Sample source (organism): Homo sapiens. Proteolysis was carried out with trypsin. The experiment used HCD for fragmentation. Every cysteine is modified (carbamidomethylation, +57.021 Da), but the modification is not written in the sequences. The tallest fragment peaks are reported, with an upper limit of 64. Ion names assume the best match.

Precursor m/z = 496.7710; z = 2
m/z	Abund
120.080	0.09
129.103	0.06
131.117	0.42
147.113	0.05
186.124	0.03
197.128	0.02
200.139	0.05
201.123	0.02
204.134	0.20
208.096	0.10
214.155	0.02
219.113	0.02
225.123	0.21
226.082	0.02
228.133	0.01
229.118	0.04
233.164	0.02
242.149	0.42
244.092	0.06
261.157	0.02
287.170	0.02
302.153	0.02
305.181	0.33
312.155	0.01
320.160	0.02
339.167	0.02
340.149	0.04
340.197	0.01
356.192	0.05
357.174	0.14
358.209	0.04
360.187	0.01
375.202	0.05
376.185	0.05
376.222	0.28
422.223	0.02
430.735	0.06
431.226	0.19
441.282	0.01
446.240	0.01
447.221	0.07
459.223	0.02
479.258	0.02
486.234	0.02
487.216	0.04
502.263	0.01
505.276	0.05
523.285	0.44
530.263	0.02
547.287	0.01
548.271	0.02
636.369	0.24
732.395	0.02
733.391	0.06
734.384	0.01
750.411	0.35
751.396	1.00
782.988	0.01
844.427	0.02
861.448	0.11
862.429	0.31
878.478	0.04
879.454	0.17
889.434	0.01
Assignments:
120.080	Imm-F
129.103	y1-H2O
147.113	y1
186.124	y2-H2O
201.123	int(N[+0.9840]I-CO)
204.134	y2
214.155	a2
219.113	int(FA)
225.123	b2-NH3
229.118	int(N[+0.9840]I)
233.164	int(IF-CO)
242.149	b2
244.092	int(QN[+0.9840])
261.157	int(IF)
287.170	y3-H2O
305.181	y3
320.160	int(FAT)
339.167	b3-H2O
340.149	b3-NH3
357.174	b3
358.209	y4-H2O
376.185	int(N[+0.9840]IF)
376.222	y4
431.226	y8-H2O++
447.221	int(N[+0.9840]IFA)
505.276	y5-H2O
523.285	y5
636.369	y6
733.391	y7-H2O
751.396	y7
861.448	y8-H2O
862.429	y8-NH3
879.454	y8
Top hit: LQN[+0.9840]IFATGK [very high]
Modifications: deamidation on N3
Molecular formula: C45H73N11O14
Calculated monoisotopic mass: 991.5338 Da
Intensity explained: 76%
Cleavages seen: 8 of 8
Protein: UPF0193 protein EVG1 (C22orf23, Q9BZE7)
Residues: 126-134
Protein's organism: Homo sapiens
Observed mass: 991.527 Da
Order taken from the database: none